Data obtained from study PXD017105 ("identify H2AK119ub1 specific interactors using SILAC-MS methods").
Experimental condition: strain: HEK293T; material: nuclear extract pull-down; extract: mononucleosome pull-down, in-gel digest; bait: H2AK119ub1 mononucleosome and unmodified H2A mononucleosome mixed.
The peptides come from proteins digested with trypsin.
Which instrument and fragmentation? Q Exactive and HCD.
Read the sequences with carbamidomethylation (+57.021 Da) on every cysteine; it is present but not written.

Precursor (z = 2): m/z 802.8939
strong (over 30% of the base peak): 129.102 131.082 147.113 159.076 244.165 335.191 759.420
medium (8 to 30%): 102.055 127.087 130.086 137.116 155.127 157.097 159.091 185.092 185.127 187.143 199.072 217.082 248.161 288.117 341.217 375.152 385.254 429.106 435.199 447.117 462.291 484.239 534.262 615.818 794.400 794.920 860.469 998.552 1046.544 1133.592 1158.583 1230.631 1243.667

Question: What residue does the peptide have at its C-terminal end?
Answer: Residue: lysine (K).

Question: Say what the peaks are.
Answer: 155.13 is y1+ +K(+8.01); 462.29 is y4+ +HVA; 759.42 is y7+ +PAE; 860.47 is y8+ +T; 1046.54 is y9+ +W; 1133.59 is y10+ +S; 1230.63 is y11+ +P; 615.82 is y11++; 159.08 is b2+ +SA; 288.12 is b3+ +E; 375.15 is b4+ +S; 137.12 is y1-H2O+; 131.08 is a2+; 435.20 is int. PAEH; 534.26 is int. PAEHV; 102.06 is immonium E; 159.09 is immonium W

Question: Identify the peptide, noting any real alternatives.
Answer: SAESPSWTPAEHVAK(+8.01)
Reliability: 0.99

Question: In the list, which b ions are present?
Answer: b2, b3 and b4.